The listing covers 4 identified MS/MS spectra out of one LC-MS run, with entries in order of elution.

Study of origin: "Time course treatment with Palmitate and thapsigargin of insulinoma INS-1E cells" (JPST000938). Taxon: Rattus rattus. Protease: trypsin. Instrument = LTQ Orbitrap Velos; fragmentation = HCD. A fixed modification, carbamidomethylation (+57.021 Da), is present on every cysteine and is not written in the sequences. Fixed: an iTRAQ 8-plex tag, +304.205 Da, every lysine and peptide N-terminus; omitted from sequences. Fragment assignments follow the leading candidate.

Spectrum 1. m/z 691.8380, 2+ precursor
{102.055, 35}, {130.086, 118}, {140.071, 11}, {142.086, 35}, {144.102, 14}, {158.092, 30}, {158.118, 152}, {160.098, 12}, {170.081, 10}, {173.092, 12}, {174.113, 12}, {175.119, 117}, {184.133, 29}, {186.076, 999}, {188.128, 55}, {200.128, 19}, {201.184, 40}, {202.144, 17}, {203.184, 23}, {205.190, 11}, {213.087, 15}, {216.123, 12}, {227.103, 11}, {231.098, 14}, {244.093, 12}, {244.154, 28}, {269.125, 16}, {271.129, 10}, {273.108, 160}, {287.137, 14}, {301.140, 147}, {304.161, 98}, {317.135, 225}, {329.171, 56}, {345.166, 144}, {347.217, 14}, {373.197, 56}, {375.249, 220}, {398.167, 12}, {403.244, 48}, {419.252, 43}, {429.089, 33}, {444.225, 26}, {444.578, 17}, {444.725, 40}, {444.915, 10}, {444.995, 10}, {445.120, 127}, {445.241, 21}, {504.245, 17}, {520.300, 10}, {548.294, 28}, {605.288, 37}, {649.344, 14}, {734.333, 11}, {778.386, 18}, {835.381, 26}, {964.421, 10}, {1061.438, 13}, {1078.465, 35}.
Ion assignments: 175.119 (y1), 304.161 (y2), 504.245 (y4), 605.288 (y5), 734.333 (y6), 835.381 (y7), 964.421 (y8), 419.252 (b1), 548.294 (b2), 649.344 (b3), 778.386 (b4), 158.092 (y1-NH3), 287.137 (y2-NH3), 520.300 (a2), 102.055 (imm E)
Likeliest peptide: NETETAEER, 0.90

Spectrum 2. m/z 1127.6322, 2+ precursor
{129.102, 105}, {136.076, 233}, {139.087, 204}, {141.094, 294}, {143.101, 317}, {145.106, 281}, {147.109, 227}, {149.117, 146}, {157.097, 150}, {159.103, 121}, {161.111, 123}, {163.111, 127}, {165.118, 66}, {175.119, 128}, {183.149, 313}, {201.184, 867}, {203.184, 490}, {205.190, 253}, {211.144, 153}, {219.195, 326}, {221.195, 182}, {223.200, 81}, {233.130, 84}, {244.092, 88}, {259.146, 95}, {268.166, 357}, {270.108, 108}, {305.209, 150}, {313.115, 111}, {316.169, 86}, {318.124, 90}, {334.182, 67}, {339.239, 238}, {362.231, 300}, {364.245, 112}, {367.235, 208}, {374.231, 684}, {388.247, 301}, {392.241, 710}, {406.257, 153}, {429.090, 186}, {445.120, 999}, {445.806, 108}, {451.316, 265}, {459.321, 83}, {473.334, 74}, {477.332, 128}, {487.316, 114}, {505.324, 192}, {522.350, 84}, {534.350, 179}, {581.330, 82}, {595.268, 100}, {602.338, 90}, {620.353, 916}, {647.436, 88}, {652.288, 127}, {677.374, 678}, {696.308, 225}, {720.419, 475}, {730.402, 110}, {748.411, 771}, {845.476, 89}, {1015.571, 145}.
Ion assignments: 451.316 (y1), 392.241 (b1), 505.324 (b2), 620.353 (b3), 677.374 (b4), 748.411 (b5), 1015.571 (b8), 534.350 (y2-CH4SO), 581.330 (y2-NH3), 647.436 (y3-CH4SO), 487.316 (b2-H2O), 602.338 (b3-H2O), 730.402 (b5-H2O), 364.245 (a1), 477.332 (a2), 720.419 (a5), 244.092 (int(DGA)), 268.166 (int(PIG)), 367.235 (int(PIGV)), 305.209 (whole tag)
Likeliest peptide: SLDGAPIGVVDQSLM[+15.9949]K, 0.99

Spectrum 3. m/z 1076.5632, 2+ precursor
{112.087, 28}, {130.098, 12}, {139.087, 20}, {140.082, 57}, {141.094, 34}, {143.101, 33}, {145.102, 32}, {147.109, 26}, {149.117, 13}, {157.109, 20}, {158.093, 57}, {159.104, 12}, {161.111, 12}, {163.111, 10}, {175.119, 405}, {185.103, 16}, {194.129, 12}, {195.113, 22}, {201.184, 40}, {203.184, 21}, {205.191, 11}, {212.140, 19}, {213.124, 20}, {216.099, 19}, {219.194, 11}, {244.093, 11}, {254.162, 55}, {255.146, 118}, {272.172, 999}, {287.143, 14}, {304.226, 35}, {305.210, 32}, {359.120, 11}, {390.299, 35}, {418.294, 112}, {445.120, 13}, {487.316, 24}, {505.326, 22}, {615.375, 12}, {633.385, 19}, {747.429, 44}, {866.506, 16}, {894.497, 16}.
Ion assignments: 175.119 (y1), 272.172 (y2), 418.294 (b1), 505.326 (b2), 633.385 (b3), 747.429 (b4), 894.497 (b5), 157.109 (y1-H2O), 158.093 (y1-NH3), 254.162 (y2-H2O), 255.146 (y2-NH3), 487.316 (b2-H2O), 615.375 (b3-H2O), 390.299 (a1), 866.506 (a5), 216.099 (int(SQ)), 244.093 (int(NE)), 359.120 (int(NED)), 112.087 (imm R-NH3), 305.210 (whole tag)
Likeliest peptide: ISQNFLSSINEDIDPR, 0.90

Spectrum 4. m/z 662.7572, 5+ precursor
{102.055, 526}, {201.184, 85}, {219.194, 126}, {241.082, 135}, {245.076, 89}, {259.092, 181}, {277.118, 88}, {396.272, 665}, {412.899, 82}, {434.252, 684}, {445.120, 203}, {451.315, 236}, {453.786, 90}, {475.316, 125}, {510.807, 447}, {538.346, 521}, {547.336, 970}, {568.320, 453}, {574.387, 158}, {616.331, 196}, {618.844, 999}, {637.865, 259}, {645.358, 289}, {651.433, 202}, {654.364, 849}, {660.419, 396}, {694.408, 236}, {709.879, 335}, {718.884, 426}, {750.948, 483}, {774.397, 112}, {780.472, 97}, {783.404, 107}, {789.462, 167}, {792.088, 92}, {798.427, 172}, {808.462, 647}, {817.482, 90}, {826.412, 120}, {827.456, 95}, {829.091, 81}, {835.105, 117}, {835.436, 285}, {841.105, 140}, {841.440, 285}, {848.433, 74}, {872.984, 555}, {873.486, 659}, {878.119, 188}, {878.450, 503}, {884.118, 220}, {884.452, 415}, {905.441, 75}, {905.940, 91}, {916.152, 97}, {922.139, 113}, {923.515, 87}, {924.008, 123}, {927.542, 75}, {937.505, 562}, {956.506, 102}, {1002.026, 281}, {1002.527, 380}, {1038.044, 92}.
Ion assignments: 451.315 (y1), 396.272 (y4++), 453.786 (y5++), 510.807 (y6++), 568.320 (y7++), 618.844 (y8++), 412.899 (y8+++), 654.364 (y9++), 718.884 (y10++), 783.404 (y11++), 905.441 (y13++), 841.105 (y19+++), 884.118 (y20+++), 434.252 (b1), 547.336 (b2), 660.419 (b3), 789.462 (b4), 637.865 (b8++), 694.408 (b9++), 750.948 (b10++), 808.462 (b11++), 872.984 (b12++), 937.505 (b13++), 1002.026 (b14++), 645.358 (y9-H2O++), 709.879 (y10-H2O++), 774.397 (y11-H2O++), 241.082 (int(EE-H2O)), 245.076 (int(DE)), 259.092 (int(EE)), 102.055 (imm E), 841.440 (y19+++ 13C), 873.486 (b12++ 13C), 884.452 (y20+++ 13C), 905.940 (y13++ 13C), 1002.527 (b14++ 13C)
Likeliest peptide: EILEESLRLLDEEEATDNDLRAK, 0.99